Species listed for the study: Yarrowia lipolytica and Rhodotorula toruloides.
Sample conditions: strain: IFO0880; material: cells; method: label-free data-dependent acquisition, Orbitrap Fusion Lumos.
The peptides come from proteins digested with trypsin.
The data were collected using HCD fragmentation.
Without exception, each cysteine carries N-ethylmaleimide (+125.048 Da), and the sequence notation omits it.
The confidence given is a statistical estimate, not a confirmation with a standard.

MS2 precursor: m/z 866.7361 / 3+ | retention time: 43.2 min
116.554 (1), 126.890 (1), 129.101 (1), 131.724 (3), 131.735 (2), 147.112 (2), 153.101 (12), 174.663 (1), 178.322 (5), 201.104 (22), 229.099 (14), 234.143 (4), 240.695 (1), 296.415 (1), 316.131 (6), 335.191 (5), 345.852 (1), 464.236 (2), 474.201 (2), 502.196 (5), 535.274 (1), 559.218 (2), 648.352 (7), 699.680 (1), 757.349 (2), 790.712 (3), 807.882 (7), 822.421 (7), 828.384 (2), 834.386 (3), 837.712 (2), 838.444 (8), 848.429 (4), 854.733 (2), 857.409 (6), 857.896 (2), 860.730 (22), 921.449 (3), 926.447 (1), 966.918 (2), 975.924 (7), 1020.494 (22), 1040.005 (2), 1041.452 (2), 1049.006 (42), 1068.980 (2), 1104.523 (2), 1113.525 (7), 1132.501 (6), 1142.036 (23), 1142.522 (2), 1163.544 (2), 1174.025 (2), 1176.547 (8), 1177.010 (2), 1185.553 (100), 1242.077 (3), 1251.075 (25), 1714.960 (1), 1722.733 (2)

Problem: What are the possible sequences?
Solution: PMSGEGPTQVTTTNRDYDLAETSK (confident)

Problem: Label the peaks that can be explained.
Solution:
147.112	y1 +K
234.143	y2 +S
335.191	y3 +T
464.236	y4 +E
535.274	y5 +A
648.352	y6 +L
926.447	y8 +YD
757.349	y13++
807.882	y14++ +T
857.409	y15++ +V
921.449	y16++ +Q
1020.494	y18++ +PT
1049.006	y19++ +G
1113.525	y20++ +E
1142.036	y21++ +G
1185.553	y22++ +S
1251.075	y23++ +M
834.386	y23+++
229.099	b2 +PM
316.131	b3 +S
502.196	b5 +GE
559.218	b6 +G
975.924	b18++
1132.501	b21++ +LAE
129.101	y1-H2O
1040.005	y19-H2O++
1104.523	y20-H2O++
1176.547	y22-H2O++
1242.077	y23-H2O++
966.918	b18-H2O++
1174.025	b22-H2O++
201.104	a2
474.201	a5
860.730	precursor-H2O+++